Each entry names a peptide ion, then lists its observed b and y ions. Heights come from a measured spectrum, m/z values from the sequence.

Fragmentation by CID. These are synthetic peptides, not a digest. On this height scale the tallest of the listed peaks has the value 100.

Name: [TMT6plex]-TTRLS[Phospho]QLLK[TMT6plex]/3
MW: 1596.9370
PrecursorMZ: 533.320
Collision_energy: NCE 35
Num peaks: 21
294.687 17 b(3) 2+
301.726 1 y(3) 2+
331.218 4 b(1)
351.229 6 b(4) 2+
365.755 1 y(4) 2+
376.276 73 y(1)
432.266 7 b(2)
434.728 15 b(5) 2+
449.254 3 y(5) 2+
489.360 100 y(2)
498.757 17 b(6) 2+
505.796 34 y(6) 2+
555.299 46 b(7) 2+
583.847 1 y(7) 2+
588.367 1 b(3)
602.444 39 y(3)
611.842 38 b(8) 2+
634.370 2 y(8) 2+
701.451 1 b(4)
730.502 35 y(4)
897.501 4 y(5)

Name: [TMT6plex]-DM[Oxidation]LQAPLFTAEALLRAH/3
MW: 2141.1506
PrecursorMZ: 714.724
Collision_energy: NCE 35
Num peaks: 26
227.114 4 y(2)
340.714 3 y(6) 2+
345.197 3 b(1)
383.215 12 y(3)
405.235 1 y(7) 2+
440.754 14 y(8) 2+
491.277 4 y(9) 2+
492.233 8 b(2)
496.299 26 y(4)
564.812 8 y(10) 2+
605.317 5 b(3)
609.383 26 y(5)
669.880 25 y(12) 2+
680.420 30 y(6)
733.375 21 b(4)
804.412 74 b(5)
809.463 31 y(7)
880.500 22 y(8)
958.529 53 b(15) 2+
981.548 22 y(9)
994.048 100 b(16) 2+
1014.549 26 b(7)
1128.616 9 y(10)
1161.618 12 b(8)
1262.665 3 b(9)
1338.753 3 y(12)

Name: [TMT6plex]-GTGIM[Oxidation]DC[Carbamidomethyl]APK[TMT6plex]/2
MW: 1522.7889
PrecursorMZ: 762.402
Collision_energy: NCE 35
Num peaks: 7
473.328 71 y(2)
558.345 14 b(4)
704.396 100 y(4)
705.380 29 b(5)
819.423 14 y(5)
820.407 71 b(6)
1051.475 29 b(8)

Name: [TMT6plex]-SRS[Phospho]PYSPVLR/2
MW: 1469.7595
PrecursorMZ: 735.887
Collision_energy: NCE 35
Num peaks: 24
288.203 3 y(2)
317.202 4 b(1)
367.713 1 y(6) 2+
387.271 2 y(3)
416.240 1 y(7) 2+
450.713 1 b(5) 2+
473.303 33 b(2)
484.324 75 y(4)
494.229 2 b(6) 2+
499.739 2 y(8) 2+
542.755 73 b(7) 2+
571.356 21 y(5)
577.790 2 y(9) 2+
592.289 5 b(8) 2+
640.302 7 b(3)
648.831 14 b(9) 2+
831.472 100 y(7)
900.418 25 b(5)
987.450 4 b(6)
998.471 6 y(8)
1084.503 1 b(7)
1154.572 2 y(9)
1183.571 4 b(8)
1296.655 17 b(9)

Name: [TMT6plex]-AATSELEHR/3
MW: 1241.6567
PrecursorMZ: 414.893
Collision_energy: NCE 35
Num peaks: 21
156.593 18 y(2) 2+
175.119 35 y(1)
221.114 10 y(3) 2+
277.656 45 y(4) 2+
301.207 30 b(1)
312.178 67 y(2)
342.177 15 y(5) 2+
372.244 45 b(2)
385.693 30 y(6) 2+
436.217 15 y(7) 2+
441.220 100 y(3)
471.736 18 y(8) 2+
473.292 65 b(3)
534.780 25 b(8) 2+
554.305 85 y(4)
560.324 45 b(4)
683.347 15 y(5)
689.367 90 b(5)
770.379 5 y(6)
802.451 10 b(6)
931.493 10 b(7)

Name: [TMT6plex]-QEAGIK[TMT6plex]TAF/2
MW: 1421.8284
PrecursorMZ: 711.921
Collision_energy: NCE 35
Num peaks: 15
358.229 25 b(1)
468.789 1 y(7) 2+
487.271 43 b(2)
543.340 58 b(6) 2+
558.308 21 b(3)
593.863 53 b(7) 2+
615.330 59 b(4)
629.382 100 b(8) 2+
695.429 27 y(4)
728.414 17 b(5)
808.513 6 y(5)
865.534 31 y(6)
936.572 47 y(7)
1065.614 31 y(8)
1085.672 2 b(6)